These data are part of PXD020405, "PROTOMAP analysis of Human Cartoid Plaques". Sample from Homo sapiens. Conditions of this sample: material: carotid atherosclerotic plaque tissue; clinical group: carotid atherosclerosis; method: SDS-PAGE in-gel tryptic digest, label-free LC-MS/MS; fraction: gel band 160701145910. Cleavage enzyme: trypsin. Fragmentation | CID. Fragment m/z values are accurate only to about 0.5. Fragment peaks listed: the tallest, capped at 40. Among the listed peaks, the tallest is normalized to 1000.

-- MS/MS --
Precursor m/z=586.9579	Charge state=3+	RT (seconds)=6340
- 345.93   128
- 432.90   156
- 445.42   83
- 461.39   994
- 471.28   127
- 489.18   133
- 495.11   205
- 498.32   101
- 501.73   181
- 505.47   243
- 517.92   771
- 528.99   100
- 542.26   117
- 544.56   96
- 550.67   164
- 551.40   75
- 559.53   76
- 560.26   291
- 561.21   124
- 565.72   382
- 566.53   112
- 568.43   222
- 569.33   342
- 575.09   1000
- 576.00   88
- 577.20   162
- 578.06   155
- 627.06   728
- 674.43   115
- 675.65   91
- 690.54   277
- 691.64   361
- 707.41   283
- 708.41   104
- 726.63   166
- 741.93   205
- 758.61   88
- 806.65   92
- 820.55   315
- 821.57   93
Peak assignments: 690.54 [y6]; 432.90 [y7^2+]; 461.39 [y8^2+]; 517.92 [y9^2+]; 627.06 [y11^2+]; 691.64 [y12^2+]; 741.93 [y13^2+]; 560.26 [b5-H2O]; 345.93 [y6^2+ or y9^3+]; 489.18 [b4-H2O or y13-H2O^3+]; 561.21 [b5-H2O 13C]
Peptide: EFTEAFLGC[+71.0371]PAIHPR
Reliability: 0.90
PTMs: propionamide on C9
Chemical formula: C80H119N21O22S
Calculated mass: 1757.8559 Da
Mass error: -2.3 ppm
Intensity explained: 44%
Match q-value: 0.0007
Protein: N-acetylmuramoyl-L-alanine amidase (PGLYRP2, Q96PD5)
Species: Homo sapiens